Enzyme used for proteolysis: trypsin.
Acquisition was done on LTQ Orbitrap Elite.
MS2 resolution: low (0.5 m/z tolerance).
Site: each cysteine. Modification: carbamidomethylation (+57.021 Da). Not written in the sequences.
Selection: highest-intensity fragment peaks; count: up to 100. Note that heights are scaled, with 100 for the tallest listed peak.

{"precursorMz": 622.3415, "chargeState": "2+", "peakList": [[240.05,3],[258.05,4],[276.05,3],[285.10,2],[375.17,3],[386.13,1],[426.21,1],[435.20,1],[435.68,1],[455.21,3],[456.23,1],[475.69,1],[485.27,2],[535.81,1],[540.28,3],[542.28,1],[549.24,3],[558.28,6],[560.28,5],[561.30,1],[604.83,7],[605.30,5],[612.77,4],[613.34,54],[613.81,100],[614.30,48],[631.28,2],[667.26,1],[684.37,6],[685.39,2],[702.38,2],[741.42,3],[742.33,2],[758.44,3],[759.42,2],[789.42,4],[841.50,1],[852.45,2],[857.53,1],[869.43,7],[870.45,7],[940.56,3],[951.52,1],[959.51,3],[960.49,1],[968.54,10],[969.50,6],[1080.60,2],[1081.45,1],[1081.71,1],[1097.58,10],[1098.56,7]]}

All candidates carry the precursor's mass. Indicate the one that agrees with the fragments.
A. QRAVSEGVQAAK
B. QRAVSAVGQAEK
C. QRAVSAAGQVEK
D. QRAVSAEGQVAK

C fits best.

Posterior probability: 99%
Assigned peaks:
  258.05 y2-H2O
  276.05 y2
  375.17 y3
  455.21 b4
  456.23 b4 M+1
  485.27 y4-H2O
  558.28 y11²⁺
  560.28 y5
  561.30 y5 M+1
  613.81 parent-H2O²⁺
  702.38 y7
  741.42 b8
  789.42 y8
  852.45 b9-NH3
  869.43 b9
  940.56 a10
  959.51 y10
  960.49 y10 M+1
  968.54 b10
  969.50 b10 M+1
  1080.60 b11-NH3
  1081.45 b11-NH3 M+1
  1097.58 b11